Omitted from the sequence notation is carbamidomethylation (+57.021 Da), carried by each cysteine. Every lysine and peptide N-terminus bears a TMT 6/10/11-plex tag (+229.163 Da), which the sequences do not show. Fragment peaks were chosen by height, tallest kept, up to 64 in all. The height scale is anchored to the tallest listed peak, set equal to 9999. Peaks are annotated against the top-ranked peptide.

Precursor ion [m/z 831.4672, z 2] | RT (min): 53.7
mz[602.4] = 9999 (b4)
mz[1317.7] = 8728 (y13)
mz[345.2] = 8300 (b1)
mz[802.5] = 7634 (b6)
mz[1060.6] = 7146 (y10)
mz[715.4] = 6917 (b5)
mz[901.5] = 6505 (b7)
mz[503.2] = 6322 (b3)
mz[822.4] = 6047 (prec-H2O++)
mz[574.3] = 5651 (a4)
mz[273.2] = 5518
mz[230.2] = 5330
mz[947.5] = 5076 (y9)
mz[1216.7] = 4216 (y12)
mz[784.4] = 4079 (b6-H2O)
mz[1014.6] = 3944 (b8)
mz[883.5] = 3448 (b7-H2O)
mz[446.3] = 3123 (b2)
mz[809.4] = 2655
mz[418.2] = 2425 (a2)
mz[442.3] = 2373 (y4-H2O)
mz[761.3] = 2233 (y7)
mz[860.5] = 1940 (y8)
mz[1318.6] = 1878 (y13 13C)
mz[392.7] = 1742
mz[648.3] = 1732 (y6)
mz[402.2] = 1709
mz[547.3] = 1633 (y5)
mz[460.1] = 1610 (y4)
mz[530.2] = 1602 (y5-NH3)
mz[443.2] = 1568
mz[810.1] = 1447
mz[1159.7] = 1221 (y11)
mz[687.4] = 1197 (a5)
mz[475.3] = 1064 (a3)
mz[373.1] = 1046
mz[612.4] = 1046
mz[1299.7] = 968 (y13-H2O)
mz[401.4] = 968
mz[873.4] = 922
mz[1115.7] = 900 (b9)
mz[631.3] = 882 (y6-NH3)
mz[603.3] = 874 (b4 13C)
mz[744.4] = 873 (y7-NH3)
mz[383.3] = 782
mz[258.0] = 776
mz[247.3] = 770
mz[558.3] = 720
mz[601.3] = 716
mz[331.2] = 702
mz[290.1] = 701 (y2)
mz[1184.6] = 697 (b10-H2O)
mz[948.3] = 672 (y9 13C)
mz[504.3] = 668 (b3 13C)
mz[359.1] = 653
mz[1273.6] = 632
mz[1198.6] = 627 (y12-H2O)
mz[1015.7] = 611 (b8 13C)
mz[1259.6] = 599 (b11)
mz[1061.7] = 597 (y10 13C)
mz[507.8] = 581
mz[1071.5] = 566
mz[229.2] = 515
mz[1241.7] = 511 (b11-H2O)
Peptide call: DTGVISVLTSGLDR 0.99
PTMs: only the fixed ones
Matched intensity: 80%
Cleavages seen: 12 of 13
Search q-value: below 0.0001
Protein match: Cadherin-1 (Cdh1, P09803)
Residues: 324-337
Protein's organism: Mus musculus
Measured neutral mass: 1660.920 Da

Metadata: Source species: Mus musculus. Digestion protease: trypsin. Source instrument: Orbitrap Eclipse. MS2 resolution: low (0.5 m/z tolerance).